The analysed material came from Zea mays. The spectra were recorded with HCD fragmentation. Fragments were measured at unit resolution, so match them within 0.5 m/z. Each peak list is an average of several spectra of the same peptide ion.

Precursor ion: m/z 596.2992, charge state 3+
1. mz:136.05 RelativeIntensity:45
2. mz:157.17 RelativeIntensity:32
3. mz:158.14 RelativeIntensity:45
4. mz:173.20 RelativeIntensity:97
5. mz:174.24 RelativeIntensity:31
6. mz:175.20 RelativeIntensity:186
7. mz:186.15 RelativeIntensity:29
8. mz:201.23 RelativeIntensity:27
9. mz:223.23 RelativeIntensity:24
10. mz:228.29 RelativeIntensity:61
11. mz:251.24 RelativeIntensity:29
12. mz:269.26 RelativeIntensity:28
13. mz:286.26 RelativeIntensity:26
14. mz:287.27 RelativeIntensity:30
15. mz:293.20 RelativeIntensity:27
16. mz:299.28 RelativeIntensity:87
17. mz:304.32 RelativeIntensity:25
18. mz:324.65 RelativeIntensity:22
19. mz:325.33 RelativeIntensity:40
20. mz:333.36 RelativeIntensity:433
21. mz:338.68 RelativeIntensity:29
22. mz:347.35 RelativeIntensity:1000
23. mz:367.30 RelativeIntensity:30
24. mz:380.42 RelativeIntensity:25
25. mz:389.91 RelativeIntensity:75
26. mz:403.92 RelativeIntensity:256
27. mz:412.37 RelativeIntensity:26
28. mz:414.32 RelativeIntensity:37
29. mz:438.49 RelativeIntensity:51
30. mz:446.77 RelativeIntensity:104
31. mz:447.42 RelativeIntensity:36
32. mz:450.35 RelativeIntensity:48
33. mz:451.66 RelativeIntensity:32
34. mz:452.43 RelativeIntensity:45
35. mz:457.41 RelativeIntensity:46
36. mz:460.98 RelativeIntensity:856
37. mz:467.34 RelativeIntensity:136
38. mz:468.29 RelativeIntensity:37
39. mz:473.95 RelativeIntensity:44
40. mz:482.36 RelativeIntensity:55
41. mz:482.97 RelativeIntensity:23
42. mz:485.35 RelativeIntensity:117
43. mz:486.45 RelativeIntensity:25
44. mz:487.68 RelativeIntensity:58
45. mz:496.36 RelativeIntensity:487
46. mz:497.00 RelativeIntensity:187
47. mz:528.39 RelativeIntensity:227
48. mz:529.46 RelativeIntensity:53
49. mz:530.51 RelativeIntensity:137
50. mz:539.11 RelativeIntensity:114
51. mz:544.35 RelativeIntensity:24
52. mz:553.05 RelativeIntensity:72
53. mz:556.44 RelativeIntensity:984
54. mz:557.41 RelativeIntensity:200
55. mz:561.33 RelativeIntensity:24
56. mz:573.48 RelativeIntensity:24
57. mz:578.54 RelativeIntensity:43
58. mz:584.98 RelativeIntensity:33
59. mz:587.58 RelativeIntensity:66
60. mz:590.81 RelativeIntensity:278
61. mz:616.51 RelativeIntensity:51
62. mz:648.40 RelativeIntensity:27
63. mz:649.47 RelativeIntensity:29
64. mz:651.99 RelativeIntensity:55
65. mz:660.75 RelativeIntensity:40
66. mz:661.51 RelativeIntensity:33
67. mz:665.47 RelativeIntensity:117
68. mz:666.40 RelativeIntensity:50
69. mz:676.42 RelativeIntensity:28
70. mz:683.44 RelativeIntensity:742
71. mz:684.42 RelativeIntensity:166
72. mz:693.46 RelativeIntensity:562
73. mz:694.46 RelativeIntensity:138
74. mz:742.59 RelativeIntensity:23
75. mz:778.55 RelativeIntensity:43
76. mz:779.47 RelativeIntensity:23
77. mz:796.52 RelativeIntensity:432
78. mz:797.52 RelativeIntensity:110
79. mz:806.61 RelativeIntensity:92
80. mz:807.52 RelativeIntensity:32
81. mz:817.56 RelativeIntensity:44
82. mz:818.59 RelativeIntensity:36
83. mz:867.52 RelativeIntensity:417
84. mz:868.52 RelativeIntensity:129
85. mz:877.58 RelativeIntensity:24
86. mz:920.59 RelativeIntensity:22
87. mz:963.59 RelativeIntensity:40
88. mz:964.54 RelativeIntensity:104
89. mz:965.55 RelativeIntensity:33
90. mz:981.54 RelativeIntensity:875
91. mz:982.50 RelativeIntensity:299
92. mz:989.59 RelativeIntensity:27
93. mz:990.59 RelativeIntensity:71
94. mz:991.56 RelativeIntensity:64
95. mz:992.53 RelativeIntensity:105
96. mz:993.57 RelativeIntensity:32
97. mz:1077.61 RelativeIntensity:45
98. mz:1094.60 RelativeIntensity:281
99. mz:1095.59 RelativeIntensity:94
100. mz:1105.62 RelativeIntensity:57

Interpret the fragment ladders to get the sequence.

Converting the precursor at m/z 596.2992 (3+) to neutral mass gives 1785.876 Da.

y series, read from the C-terminus, starting from water plus a proton (19.018):
y1 175.20: +156.18 = R
y2 304.32: +129.12 = E
y3 467.34: +163.02 = Y
y5 683.44: +216.10 = a gap consistent with C + L/I, or D + T, or E + S
y6 796.52: +113.08 = L/I
y7 867.52: +71.00 = A
y8 981.54: +114.02 = N
y9 1094.60: +113.06 = L/I
The last y ion falls 692.28 short of MH+, which corresponds to a gap, not read here

Take a proton (1.007) as the start and read the b series from the N-terminus:
b? 414.32: +413.31 = a gap, not read here
b? 485.35: +71.03 = A
b? 556.44: +71.09 = A
b? 693.46: +137.02 = H
b? 806.61: +113.15 = L/I
b? 920.59: +113.98 = N

That gives <413.31>AAHLNAL<216.10>YER; these steps do not settle the rest. Read L as L or I.

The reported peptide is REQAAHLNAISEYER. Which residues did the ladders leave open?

413.31 = REQ (calculated 413.202)
216.10 = SE (calculated 216.075)
The peptide's calculated mass is 1785.876 Da.

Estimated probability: 0.99
Ions assigned: y1 = 175.20; y2 = 304.32; y3 = 467.34; y5 = 683.44; y6 = 796.52; y7 = 867.52; y8 = 981.54; y9 = 1094.60; y10 2+ = 616.51; b3 = 414.32; b4 = 485.35; b5 = 556.44; b6 = 693.46; b6 2+ = 347.35; b7 = 806.61; b7 2+ = 403.92; b8 = 920.59; b8 2+ = 460.98; b9 2+ = 496.36; b10 2+ = 553.05; y1-H2O = 157.17; y2-NH3 = 287.27; y8-NH3 = 964.54; b2-NH3 = 269.26; b6-NH3 = 676.42; a5 = 528.39; a6 or y5-H2O = 665.47; b4 isotope = 486.45; b5 isotope = 557.41; y5 isotope = 684.42; b6 isotope = 694.46; y6 isotope = 797.52; b7 isotope = 807.52; y7 isotope = 868.52; y8-NH3 isotope = 965.55; y8 isotope = 982.50; y9 isotope = 1095.59